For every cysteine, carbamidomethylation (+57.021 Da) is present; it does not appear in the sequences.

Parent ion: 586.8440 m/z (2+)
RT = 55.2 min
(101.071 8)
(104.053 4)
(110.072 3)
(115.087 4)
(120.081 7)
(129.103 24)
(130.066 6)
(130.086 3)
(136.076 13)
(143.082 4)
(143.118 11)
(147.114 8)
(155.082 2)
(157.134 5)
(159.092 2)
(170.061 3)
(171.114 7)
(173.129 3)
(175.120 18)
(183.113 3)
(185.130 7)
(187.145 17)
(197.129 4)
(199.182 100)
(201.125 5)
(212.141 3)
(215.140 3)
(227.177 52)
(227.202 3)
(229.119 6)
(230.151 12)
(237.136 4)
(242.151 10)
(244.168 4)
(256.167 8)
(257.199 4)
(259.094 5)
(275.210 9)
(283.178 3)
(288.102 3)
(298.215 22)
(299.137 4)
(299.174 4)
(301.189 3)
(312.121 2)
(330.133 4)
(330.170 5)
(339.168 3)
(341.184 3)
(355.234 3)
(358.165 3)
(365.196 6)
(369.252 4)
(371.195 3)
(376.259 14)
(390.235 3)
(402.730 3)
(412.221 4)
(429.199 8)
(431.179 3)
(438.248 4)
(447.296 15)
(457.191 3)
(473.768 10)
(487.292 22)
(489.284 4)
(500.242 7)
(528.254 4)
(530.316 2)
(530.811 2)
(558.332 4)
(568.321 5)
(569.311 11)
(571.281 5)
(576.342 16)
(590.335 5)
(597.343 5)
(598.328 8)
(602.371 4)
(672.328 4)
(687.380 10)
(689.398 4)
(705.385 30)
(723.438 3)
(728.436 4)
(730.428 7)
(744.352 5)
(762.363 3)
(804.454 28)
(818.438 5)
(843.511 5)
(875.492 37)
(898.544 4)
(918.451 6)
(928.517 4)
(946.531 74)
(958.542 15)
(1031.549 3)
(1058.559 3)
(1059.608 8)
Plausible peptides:
#1 LLAAVEEATKK, 90%
Matched intensity: 67% | Backbone bonds with an ion: 10 of 10 | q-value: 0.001 | Observed mass: 1171.673 Da | Specificity: one end was not made by the enzyme | Residues the ladder does not order: none
Assignments: AA-CO internal at 115.087, y1-H2O at 129.103, y1-NH3 at 130.086, AA internal at 143.082, AV-CO internal at 143.118, y1 at 147.114, LA-CO internal at 157.134, AV internal at 171.114, LA internal at 185.130, a2 at 199.182, VE-CO internal at 201.125, TK-H2O internal at 212.141, b2 at 227.177, VE internal at 229.119, TK internal at 230.151, AAV internal at 242.151, LAA internal at 256.167, y2-H2O at 257.199, EE internal at 259.094, y2 at 275.210, ATK-H2O internal at 283.178, b3 at 298.215, ATK internal at 301.189, EEA-H2O internal at 312.121, EEA internal at 330.133, LAAV internal at 355.234, VEE internal at 358.165, b4 at 369.252, AAVE internal at 371.195, y3 at 376.259, y7²⁺ at 402.730, AVEE internal at 429.199, EEAT internal at 431.179, y8²⁺ at 438.248, y4 at 447.296, y9²⁺ at 473.768, y10²⁺ at 530.316, y5-H2O at 558.332, y5 at 576.342, y6-H2O at 687.380, y6 at 705.385, y7 at 804.454, y8 at 875.492, y9-H2O at 928.517, y9 at 946.531, y10 at 1059.608

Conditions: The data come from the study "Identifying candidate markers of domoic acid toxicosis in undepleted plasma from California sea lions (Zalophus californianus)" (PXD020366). Organism of origin: Zalophus californianus. Recorded for this sample: material: plasma, undepleted. Proteolysis: trypsin. Instrument used: Orbitrap Fusion Lumos.